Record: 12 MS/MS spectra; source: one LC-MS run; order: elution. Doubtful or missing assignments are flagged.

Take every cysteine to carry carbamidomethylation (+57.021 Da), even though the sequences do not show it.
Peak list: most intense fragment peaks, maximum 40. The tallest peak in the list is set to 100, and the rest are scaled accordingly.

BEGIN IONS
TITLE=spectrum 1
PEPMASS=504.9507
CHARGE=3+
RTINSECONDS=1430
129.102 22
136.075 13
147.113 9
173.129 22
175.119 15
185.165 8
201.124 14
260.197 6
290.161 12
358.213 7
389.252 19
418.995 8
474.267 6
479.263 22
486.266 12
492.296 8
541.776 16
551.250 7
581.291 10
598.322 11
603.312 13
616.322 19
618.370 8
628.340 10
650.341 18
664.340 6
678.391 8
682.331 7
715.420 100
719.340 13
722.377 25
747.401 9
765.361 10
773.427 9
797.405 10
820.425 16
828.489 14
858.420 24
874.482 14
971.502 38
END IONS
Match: TVLVQLNQHGFGAK via the M+1 peak
Assignment confidence: 0.90
Observed mass: 1511.830 Da (M+1 peak)
Residues the ladder does not order: T1-V2, L3-Q5, N7-Q8, G10-A13
Assigned peaks: [(129.102, "y1-H2O"), (147.113, "y1"), (173.129, "a2"), (201.124, "b2"), (479.263, "y5"), (486.266, "y9^2"), (541.776, "y10-NH3^2"), (616.322, "y6"), (858.420, "y8"), (971.502, "y9")]

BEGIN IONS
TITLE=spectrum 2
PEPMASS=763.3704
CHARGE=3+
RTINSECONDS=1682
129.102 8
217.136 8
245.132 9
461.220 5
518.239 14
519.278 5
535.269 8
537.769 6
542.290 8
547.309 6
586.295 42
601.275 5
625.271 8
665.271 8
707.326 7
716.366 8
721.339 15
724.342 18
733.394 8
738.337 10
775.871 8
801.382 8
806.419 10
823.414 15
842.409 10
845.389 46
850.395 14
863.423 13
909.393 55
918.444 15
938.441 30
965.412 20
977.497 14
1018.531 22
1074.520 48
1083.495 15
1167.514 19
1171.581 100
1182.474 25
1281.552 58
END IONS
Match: WNEASSQELAPPEDSVVVDSK via the M+1 peak
Assignment confidence: 0.55
Observed mass: 2287.089 Da (M+1 peak)
Assigned peaks: [(129.102, "y1-H2O"), (537.769, "y10^2"), (547.309, "y5"), (586.295, "y11^2"), (1074.520, "y10"), (1171.581, "y11")]

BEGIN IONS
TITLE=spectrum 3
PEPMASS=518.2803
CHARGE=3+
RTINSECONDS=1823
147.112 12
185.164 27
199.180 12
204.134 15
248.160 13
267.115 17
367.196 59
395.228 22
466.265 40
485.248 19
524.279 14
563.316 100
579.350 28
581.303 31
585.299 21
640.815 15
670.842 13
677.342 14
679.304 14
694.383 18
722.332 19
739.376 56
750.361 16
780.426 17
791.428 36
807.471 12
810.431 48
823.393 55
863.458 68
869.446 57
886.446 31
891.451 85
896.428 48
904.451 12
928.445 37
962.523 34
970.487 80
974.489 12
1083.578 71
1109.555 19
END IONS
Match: no reliable match
Observed mass: 1551.819 Da

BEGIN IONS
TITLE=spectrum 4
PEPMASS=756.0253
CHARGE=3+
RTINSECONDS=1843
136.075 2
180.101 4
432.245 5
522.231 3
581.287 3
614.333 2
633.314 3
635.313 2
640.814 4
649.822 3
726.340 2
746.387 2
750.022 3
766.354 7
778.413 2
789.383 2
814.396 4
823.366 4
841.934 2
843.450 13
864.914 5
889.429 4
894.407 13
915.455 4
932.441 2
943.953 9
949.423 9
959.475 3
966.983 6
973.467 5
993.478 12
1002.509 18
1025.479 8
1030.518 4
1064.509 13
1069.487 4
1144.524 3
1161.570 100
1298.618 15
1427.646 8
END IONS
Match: QSYGTTSLEHPAVQMISMER via the M+1 peak
Assignment confidence: 0.98
Observed mass: 2265.054 Da (M+1 peak)
Residues the ladder does not order: Q1-S2, S7-L8, S17-R20
Assigned peaks: [(136.075, "imm Y"), (522.231, "y4"), (581.287, "y10^2"), (635.313, "y5"), (640.814, "y11-H2O^2"), (649.822, "y11^2"), (750.022, "precursor-NH3^3"), (766.354, "y6"), (814.396, "y14^2"), (864.914, "y15^2"), (894.407, "y7"), (915.455, "y16^2"), (943.953, "y17^2"), (949.423, "b9-H2O"), (993.478, "y8"), (1025.479, "y18^2"), (1064.509, "y9"), (1144.524, "y10-NH3"), (1161.570, "y10"), (1298.618, "y11"), (1427.646, "y12")]

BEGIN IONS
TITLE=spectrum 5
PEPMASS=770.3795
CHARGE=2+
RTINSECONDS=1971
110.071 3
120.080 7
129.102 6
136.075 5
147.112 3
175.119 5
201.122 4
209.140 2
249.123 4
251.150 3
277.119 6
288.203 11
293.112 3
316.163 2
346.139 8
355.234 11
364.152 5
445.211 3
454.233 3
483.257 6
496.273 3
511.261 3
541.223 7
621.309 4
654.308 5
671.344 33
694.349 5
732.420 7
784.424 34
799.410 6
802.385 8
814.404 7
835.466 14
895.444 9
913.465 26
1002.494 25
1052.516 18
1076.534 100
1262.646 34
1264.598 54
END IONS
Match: FESVYEIGNPDLR via the M+1 peak
Assignment confidence: 0.99
Observed mass: 1538.744 Da (M+1 peak)
Residues the ladder does not order: F1-E2, G8-D11
Assigned peaks: [(120.080, "imm F"), (136.075, "imm Y"), (175.119, "y1"), (249.123, "a2"), (277.119, "b2"), (288.203, "y2"), (293.112, "int YE"), (346.139, "b3-H2O"), (364.152, "b3"), (445.211, "b4-H2O"), (483.257, "y4-NH3"), (654.308, "y6-NH3"), (671.344, "y6"), (784.424, "y7"), (913.465, "y8"), (1076.534, "y9"), (1262.646, "y11")]

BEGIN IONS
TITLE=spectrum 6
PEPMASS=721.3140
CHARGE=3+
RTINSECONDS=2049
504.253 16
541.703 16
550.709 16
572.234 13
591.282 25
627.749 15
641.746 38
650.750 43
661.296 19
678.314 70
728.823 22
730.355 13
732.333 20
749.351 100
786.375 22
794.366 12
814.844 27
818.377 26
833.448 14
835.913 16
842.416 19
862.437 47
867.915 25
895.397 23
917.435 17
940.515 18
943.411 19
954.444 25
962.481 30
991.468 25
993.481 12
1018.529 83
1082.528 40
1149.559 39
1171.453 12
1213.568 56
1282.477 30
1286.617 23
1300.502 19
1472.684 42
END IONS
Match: EFGSIGDIENAEIASSGGQSR with a calcium ion in place of two protons (+37.947 Da) (unlocalised)
Assignment confidence: 0.40
Observed mass: 2160.920 Da
Assigned peaks: [(504.253, "y5"), (591.282, "b6"), (661.296, "y7-NH3"), (678.314, "y7"), (728.823, "y14^2"), (732.333, "y8-NH3"), (749.351, "y8"), (814.844, "y16^2"), (862.437, "y9"), (943.411, "y19^2"), (991.468, "y10"), (1171.453, "b11"), (1282.477, "b12-H2O"), (1300.502, "b12")]

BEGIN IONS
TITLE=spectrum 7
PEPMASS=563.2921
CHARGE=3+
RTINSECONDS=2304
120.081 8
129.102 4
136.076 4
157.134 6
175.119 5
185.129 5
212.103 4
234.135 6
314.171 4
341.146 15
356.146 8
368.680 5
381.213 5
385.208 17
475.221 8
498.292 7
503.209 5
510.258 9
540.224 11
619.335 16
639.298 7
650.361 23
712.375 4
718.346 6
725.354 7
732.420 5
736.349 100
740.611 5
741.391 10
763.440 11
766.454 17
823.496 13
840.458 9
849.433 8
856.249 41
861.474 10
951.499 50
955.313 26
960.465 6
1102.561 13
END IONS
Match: AIEALPDQLPEEFSK via the M+1 peak
Assignment confidence: 0.99
Observed mass: 1686.854 Da (M+1 peak)
Residues the ladder does not order: A1-I2, P6-Q8, F13-K15
Assigned peaks: [(120.081, "imm F"), (129.102, "y1-H2O"), (157.134, "a2"), (185.129, "b2"), (314.171, "b3"), (341.146, "int PDQ"), (356.146, "int PEE"), (368.680, "y6^2"), (381.213, "y3"), (385.208, "b4"), (498.292, "b5"), (510.258, "y4"), (639.298, "y5"), (718.346, "y6-H2O"), (736.349, "y6"), (849.433, "y7"), (960.465, "y8-NH3")]

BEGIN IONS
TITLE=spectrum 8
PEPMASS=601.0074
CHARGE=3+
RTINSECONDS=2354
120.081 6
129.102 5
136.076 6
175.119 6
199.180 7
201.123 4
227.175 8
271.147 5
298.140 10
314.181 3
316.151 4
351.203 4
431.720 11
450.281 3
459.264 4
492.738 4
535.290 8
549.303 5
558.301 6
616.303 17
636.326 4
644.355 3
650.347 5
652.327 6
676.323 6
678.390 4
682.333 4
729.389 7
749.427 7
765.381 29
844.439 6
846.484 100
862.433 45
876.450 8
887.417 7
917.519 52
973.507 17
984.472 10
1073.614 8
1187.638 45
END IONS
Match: DTVLALGGGVAPAEVFKR via the M+1 peak
Assignment confidence: 0.99
Observed mass: 1800.000 Da (M+1 peak)
Residues the ladder does not order: D1-V3, L4-L6, G9-V10, E14-V15, F16-K17
Assigned peaks: [(120.081, "imm F"), (175.119, "y1"), (201.123, "int TV"), (298.140, "b3-H2O"), (316.151, "b3"), (450.281, "y3"), (459.264, "y8^2"), (678.390, "y5"), (749.427, "y6"), (846.484, "y7"), (917.519, "y8"), (1073.614, "y10"), (1187.638, "y12")]

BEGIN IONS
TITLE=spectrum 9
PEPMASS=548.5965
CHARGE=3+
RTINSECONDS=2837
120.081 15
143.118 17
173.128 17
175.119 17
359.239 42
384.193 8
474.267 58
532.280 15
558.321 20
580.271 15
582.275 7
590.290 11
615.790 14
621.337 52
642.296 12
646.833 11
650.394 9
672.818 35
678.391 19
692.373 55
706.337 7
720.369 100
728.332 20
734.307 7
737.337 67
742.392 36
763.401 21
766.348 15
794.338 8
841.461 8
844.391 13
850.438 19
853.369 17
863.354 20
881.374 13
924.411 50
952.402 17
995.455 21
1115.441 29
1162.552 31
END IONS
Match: unassigned
Observed mass: 1642.768 Da

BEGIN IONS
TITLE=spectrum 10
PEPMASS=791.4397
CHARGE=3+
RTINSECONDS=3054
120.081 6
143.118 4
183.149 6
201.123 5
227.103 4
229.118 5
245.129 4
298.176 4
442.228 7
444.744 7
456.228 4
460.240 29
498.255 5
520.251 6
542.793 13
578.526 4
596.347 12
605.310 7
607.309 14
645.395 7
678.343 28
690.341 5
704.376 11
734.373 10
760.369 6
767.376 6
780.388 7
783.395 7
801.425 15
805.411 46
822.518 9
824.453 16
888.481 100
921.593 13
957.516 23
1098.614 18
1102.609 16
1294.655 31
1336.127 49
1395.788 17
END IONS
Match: GIPESALVHAPLSPLPIAFPTDK via the M+2 peak
Assignment confidence: 0.90
Observed mass: 2371.297 Da (M+2 peak)
Residues the ladder does not order: G1-A10, P11-S13, P14-L15, P16-I17, P20-K23
Assigned peaks: [(120.081, "imm F"), (143.118, "a2"), (201.123, "int LS"), (227.103, "int PE"), (245.129, "int FP"), (298.176, "int PLS"), (442.228, "y4-H2O"), (444.744, "y8^2"), (460.240, "y4"), (498.255, "int PESAL"), (607.309, "y5"), (678.343, "y6"), (888.481, "y8"), (957.516, "b10-H2O"), (1098.614, "y10"), (1395.788, "y13")]

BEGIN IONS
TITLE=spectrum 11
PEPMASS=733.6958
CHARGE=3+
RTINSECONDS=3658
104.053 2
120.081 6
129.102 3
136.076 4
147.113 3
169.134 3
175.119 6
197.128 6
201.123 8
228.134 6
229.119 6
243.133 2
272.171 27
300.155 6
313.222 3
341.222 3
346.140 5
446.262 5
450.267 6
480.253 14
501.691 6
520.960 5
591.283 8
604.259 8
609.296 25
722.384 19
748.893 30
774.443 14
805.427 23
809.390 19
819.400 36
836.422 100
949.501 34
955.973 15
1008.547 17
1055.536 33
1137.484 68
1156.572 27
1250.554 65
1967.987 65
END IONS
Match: ASMGQDISPIDLINIESFAR and a sodium ion in place of a proton (+21.982 Da), position not fixed by the fragments
Assignment confidence: 0.40
Observed mass: 2198.066 Da
Assigned peaks: [(104.053, "imm M"), (120.081, "imm F"), (175.119, "y1"), (201.123, "int IS"), (228.134, "int IN"), (229.119, "int DI"), (243.133, "int IE"), (480.253, "y4"), (591.283, "y5-H2O"), (609.296, "y5"), (722.384, "y6"), (748.893, "y13^2"), (805.427, "y14^2"), (819.400, "y7-NH3"), (836.422, "y7"), (949.501, "y8"), (1055.536, "y19-H2O^2"), (1137.484, "b11"), (1250.554, "b12")]

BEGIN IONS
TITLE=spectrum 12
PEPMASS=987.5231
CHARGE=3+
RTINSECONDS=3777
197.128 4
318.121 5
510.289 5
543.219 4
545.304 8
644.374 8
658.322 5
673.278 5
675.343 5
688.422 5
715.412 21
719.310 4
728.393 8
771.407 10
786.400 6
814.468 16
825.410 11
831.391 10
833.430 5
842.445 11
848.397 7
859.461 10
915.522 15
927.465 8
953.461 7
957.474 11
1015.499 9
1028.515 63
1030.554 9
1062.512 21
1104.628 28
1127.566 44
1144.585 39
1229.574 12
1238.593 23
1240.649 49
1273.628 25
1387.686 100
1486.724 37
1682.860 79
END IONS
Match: NTFAQLLAYGVVPVVNENDTVAVQELR via the M+1 peak
Assignment confidence: 0.99
Observed mass: 2959.547 Da (M+1 peak)
Residues the ladder does not order: N1-L6, L7-A8, Y9-V12, P13-V14, Q24-R27
Assigned peaks: [(197.128, "int VP"), (545.304, "y4"), (644.374, "y5"), (658.322, "b6-NH3"), (675.343, "b6"), (715.412, "y6"), (771.407, "b7-NH3"), (814.468, "y7"), (833.430, "y15-NH3^2"), (842.445, "b8-NH3"), (859.461, "b8"), (915.522, "y8"), (1030.554, "y9"), (1062.512, "b10-NH3"), (1127.566, "y10-NH3"), (1144.585, "y10"), (1273.628, "y11"), (1387.686, "y12"), (1486.724, "y13"), (1682.860, "y15")]

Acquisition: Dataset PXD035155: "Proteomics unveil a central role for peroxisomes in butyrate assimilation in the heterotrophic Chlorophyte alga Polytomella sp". The sample was obtained from Polytomella sp. SAG 198.80. The protease used was trypsin. Spectra were acquired on Q Exactive HF.